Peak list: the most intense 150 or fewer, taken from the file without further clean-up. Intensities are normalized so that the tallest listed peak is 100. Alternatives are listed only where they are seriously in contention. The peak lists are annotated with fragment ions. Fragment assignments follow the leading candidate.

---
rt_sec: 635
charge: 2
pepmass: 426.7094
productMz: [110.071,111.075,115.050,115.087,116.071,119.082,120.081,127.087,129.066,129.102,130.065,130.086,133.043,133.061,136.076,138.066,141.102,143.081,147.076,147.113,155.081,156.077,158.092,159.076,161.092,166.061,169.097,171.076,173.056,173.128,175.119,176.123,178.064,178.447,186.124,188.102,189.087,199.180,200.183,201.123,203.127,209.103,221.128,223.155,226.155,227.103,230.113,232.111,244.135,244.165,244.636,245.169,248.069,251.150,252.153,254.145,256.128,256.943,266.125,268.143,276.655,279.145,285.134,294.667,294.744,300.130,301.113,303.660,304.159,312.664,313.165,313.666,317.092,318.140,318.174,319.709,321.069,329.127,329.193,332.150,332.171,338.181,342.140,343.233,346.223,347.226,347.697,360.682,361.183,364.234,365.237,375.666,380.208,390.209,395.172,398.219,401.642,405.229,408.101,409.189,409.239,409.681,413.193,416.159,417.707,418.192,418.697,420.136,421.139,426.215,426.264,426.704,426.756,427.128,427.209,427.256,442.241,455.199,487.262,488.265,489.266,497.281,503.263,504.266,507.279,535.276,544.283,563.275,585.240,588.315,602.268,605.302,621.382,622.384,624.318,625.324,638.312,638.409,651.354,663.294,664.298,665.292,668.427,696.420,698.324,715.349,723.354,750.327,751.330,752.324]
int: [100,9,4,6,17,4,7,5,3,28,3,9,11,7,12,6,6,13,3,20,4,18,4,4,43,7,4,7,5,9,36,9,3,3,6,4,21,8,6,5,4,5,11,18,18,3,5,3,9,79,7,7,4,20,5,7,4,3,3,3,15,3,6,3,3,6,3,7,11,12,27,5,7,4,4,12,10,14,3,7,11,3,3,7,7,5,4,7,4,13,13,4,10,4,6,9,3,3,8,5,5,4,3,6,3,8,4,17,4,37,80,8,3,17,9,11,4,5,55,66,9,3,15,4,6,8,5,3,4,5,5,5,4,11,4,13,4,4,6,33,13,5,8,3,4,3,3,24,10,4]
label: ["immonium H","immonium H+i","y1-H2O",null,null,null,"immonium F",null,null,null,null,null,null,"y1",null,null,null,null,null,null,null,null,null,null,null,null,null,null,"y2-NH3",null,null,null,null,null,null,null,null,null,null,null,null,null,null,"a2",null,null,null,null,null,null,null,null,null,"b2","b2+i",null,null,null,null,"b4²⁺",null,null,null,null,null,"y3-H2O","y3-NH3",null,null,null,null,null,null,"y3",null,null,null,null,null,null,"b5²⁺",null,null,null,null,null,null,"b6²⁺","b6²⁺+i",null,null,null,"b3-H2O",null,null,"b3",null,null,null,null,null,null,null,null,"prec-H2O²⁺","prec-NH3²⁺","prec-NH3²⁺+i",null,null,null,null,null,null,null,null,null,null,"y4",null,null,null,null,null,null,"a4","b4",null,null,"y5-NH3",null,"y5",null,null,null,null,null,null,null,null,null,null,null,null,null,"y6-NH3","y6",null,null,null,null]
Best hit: HLFHQGN - 30% or something unlisted - 70%
Neutral mass: 851.404 Da

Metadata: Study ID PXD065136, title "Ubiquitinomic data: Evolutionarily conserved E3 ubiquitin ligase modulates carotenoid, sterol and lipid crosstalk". Species: Phaffia rhodozyma. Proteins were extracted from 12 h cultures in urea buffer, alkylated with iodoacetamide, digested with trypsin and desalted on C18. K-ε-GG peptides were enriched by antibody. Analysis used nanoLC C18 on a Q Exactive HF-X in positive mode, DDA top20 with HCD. Experimental condition: strain: CBS 6938; material: cells; time: 12 h culture; extract: K-ε-GG ubiquitin remnant peptide enrichment. Proteolytic enzyme: trypsin. The fragmentation method was HCD, and the measurements were made on Q Exactive HF-X.